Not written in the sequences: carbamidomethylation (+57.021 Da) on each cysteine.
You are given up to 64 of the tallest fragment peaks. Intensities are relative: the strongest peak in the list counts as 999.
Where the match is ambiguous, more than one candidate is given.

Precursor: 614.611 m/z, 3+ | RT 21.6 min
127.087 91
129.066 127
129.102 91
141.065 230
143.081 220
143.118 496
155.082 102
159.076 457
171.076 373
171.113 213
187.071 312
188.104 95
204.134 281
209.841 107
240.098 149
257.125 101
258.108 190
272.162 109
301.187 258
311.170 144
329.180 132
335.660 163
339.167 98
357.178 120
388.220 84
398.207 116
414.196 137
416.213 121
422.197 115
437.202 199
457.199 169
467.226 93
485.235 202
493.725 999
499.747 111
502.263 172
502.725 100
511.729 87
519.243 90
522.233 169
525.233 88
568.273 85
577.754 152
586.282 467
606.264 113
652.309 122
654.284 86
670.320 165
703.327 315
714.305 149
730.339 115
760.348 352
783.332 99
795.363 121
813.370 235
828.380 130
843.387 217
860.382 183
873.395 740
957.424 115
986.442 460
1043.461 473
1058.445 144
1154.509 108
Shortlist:
#1 GEP[Oxidation]GSVGAQGP[Oxidation]P[Oxidation]GPSGEEGK, probability 0.35
Fragment matches:
127.087: GP-CO internal
129.066: GA internal
129.102: y(1)-H2O
143.081: P[Oxidation]G-CO internal
155.082: GP internal
159.076: a(2)
171.076: P[Oxidation]G internal
187.071: b(2)
204.134: y(2)
240.098: P[Oxidation]GS-H2O internal
257.125: GAQ internal
258.108: P[Oxidation]GS internal
357.178: P[Oxidation]GSV internal
414.196: P[Oxidation]GSVG internal
437.202: y(9) 2+
485.235: P[Oxidation]GSVGA internal
493.725: y(10) 2+
519.243: y(5)
522.233: y(11) 2+
525.233: b(6)-H2O
577.754: y(12)-NH3 2+
703.327: y(7)
760.348: y(8)
828.380: y(18) 2+
873.395: y(9)
986.442: y(10)
1043.461: y(11)

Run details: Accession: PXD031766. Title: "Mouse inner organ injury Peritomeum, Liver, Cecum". This one is from Mus musculus. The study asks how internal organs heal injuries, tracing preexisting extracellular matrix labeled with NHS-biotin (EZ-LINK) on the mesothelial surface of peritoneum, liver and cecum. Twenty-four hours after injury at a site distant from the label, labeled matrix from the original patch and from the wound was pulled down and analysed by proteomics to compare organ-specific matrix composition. Sample details: strain: C57BL/6J; genotype: wild type; material: peritoneum; site: distant wound; treatment: surface matrix labeling with NHS-biotin and distant injury; time: 24 hours post injury; extract: streptavidin pulldown of biotin-labeled matrix. Cleavage enzyme: trypsin. Acquired on Q Exactive HF with HCD.